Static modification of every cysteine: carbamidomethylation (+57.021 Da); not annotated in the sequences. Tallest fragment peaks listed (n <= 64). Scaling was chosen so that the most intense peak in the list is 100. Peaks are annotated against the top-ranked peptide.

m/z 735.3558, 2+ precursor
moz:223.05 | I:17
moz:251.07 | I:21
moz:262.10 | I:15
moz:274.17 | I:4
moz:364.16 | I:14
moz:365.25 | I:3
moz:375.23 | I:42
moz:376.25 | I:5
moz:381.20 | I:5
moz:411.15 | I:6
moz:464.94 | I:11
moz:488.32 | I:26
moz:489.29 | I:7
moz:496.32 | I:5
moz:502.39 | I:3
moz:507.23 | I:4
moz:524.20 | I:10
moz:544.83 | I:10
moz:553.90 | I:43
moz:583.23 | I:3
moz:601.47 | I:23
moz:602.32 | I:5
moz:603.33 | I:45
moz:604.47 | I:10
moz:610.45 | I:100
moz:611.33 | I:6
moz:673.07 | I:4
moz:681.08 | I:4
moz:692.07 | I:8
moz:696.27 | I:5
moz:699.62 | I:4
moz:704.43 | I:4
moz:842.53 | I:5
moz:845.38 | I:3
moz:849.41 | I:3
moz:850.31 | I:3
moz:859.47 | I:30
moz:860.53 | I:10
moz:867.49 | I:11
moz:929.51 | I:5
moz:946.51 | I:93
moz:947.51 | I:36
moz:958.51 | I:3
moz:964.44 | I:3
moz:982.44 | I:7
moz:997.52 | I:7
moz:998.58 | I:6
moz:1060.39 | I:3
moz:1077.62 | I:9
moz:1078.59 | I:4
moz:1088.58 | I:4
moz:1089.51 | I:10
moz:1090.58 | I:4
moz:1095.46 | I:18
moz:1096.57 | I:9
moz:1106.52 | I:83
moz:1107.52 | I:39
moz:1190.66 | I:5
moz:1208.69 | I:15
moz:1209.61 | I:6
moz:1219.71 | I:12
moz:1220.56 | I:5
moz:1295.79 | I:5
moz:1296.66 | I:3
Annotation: 610.45: y10++; 946.51: y8; 1106.52: y9; 603.33: y5; 553.90: y9++; 375.23: y3; 1107.52: y9 isotope; 947.51: y8 isotope; 859.47: y7; 488.32: y4; 601.47: y10-H2O++; 251.07: b2; 1095.46: b9; 223.05: a2; 262.10: y2; 1208.69: b10; 364.16: b3; 1219.71: y10; 464.94: y8-H2O++; 867.49: b7; 544.83: y9-H2O++; 524.20: b4; 1089.51: y9-NH3; 604.47: y5 isotope; 860.53: y7 isotope; 1096.57: b9 isotope; 692.07: y11++; 489.29: y4 isotope; 982.44: b8; 1209.61: b10 isotope; 376.25: y3 isotope; 1220.56: y10 isotope; 842.53: y7-NH3; 929.51: y8-NH3; 1190.66: b10-H2O; 496.32: a4; 507.23: b4-NH3; 1090.58: y9-NH3 isotope; 1088.58: y9-H2O; 849.41: b7-H2O; 365.25: b3 isotope; 964.44: b8-H2O; 583.23: a5
Ranking:
* SYICSQQDILSR, 99%
Modified residues: only the fixed ones
Formula: C61H100N18O22S
Monoisotopic mass: 1468.6980 Da
Specificity: one end was not made by the enzyme
Residues the ladder does not order: S11-R12

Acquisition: Proteins were subjected to digestion with trypsin. Fragmentation: CID; instrument: LTQ Orbitrap Velos. Fragments were measured at unit resolution, so match them within 0.5 m/z.